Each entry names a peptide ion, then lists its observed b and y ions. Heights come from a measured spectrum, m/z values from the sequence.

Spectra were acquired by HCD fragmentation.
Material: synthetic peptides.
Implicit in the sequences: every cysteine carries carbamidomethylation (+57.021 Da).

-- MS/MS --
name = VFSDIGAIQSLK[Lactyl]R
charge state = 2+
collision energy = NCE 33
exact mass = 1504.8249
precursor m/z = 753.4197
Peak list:
175.119 | 164 "y1"
247.144 | 210 "b2"
334.176 | 20 "b3"
375.235 | 51 "y2"
449.203 | 123 "b4"
488.319 | 38 "y3"
575.351 | 152 "y4"
690.346 | 21 "b7"
703.410 | 229 "y5"
816.494 | 218 "y6"
887.531 | 180 "y7"
944.552 | 999 "y8"
1057.636 | 218 "y9"
1172.663 | 147 "y10"
1259.695 | 405 "y11"
1406.764 | 27 "y12"

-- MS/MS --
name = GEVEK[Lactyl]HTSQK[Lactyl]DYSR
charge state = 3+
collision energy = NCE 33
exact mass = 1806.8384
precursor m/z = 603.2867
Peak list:
175.119 | 203 "y1"
187.071 | 999 "b2"
213.111 | 10 "y3++"
262.151 | 164 "y2"
286.140 | 141 "b3"
370.682 | 76 "y5++"
415.182 | 19 "b4"
425.214 | 686 "y3"
434.712 | 19 "y6++"
478.228 | 14 "y7++"
528.751 | 13 "y8++"
540.241 | 721 "y4"
597.281 | 685 "y9++"
615.298 | 14 "b5"
634.810 | 7 "b10++"
697.339 | 691 "y10++"
740.357 | 660 "y5"
752.357 | 36 "b6"
761.860 | 555 "y11++"
811.394 | 894 "y12++"
853.405 | 41 "b7"
868.416 | 309 "y6"
940.437 | 32 "b8"
955.448 | 695 "y7"
1056.496 | 959 "y8"
1068.496 | 55 "b9"
1193.555 | 474 "y9"
1393.671 | 53 "y10"

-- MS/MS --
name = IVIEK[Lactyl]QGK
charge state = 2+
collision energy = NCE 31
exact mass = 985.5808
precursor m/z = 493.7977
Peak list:
147.113 | 86 "y1"
204.134 | 44 "y2"
213.160 | 458 "b2"
326.244 | 18 "b3"
332.193 | 112 "y3"
387.721 | 83 "y6++"
437.256 | 23 "y7++"
455.286 | 9 "b4"
532.309 | 230 "y4"
655.403 | 1 "b5"
661.352 | 338 "y5"
774.436 | 999 "y6"
840.483 | 2 "b7"
873.504 | 199 "y7"

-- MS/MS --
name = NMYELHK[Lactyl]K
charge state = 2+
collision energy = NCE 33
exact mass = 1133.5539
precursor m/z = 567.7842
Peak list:
147.113 | 107 "y1"
246.091 | 277 "b2"
299.190 | 13 "y4++"
347.229 | 359 "y2"
363.711 | 12 "y5++"
409.154 | 142 "b3"
445.243 | 158 "y6++"
484.288 | 386 "y3"
510.763 | 131 "y7++"
538.197 | 35 "b4"
597.372 | 336 "y4"
651.281 | 9 "b5"
726.414 | 400 "y5"
788.340 | 17 "b6"
889.478 | 999 "y6"
988.456 | 16 "b7"
1020.518 | 87 "y7"

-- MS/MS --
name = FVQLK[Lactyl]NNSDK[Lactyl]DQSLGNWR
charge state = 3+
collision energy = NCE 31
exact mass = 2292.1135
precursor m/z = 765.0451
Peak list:
175.119 | 472 "y1"
181.103 | 15 "y2++"
247.144 | 206 "b2"
323.177 | 11 "y5++"
361.198 | 246 "y2"
375.203 | 524 "b3"
401.727 | 9 "b6++"
430.722 | 16 "y7++"
475.241 | 220 "y3"
488.287 | 168 "b4"
502.264 | 85 "b8++"
532.263 | 999 "y4"
645.347 | 418 "y5"
659.836 | 18 "b10++"
688.403 | 124 "b5"
689.323 | 27 "y11++"
732.379 | 539 "y6"
802.446 | 24 "b6"
860.437 | 326 "y7"
916.489 | 31 "b7"
975.464 | 347 "y8"
1003.521 | 56 "b8"
1118.548 | 88 "b9"
1175.580 | 106 "y9"
1290.607 | 43 "y10"
1318.664 | 18 "b10"
1377.639 | 25 "y11"
1433.691 | 6 "b11"

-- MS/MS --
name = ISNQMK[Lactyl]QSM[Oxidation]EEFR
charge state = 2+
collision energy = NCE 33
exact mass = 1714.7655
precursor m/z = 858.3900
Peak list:
175.119 | 999 "y1"
201.123 | 338 "b2"
315.166 | 239 "b3"
322.187 | 964 "y2"
451.230 | 310 "y3"
580.273 | 285 "y4"
814.340 | 990 "y6"
942.399 | 902 "y7"
1142.515 | 680 "y8"
1273.555 | 351 "y9"

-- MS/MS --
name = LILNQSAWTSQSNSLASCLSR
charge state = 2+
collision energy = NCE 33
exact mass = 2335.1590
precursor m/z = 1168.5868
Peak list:
175.119 | 323 "y1"
227.175 | 446 "b2"
262.151 | 177 "y2"
375.235 | 130 "y3"
535.266 | 168 "y4"
622.298 | 349 "y5"
693.335 | 450 "y6"
806.419 | 204 "y7"
893.451 | 200 "y8"
1007.494 | 313 "y9"
1094.526 | 650 "y10"
1222.584 | 340 "y11"
1309.616 | 972 "y12"
1410.664 | 999 "y13"
1596.744 | 669 "y14"
1667.781 | 361 "y15"
1754.813 | 443 "y16"

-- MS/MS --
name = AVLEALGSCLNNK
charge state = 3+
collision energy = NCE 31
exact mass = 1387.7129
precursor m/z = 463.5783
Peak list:
131.081 | 53 "y2++"
147.113 | 225 "y1"
171.113 | 999 "b2"
244.645 | 55 "y4++"
261.156 | 332 "y2"
284.197 | 112 "b3"
324.660 | 110 "y5++"
375.199 | 486 "y3"
396.687 | 21 "y7++"
413.239 | 184 "b4"
453.229 | 116 "y8++"
484.277 | 251 "b5"
488.283 | 465 "y4"
488.748 | 9 "y9++"
553.269 | 3 "y10++"
597.361 | 60 "b6"
609.811 | 26 "y11++"
648.313 | 457 "y5"
654.382 | 26 "b7"
659.345 | 9 "y12++"
735.345 | 176 "y6"
792.367 | 534 "y7"
905.451 | 96 "y8"
976.488 | 155 "y9"
1014.529 | 11 "b10"
1105.531 | 15 "y10"
1218.615 | 10 "y11"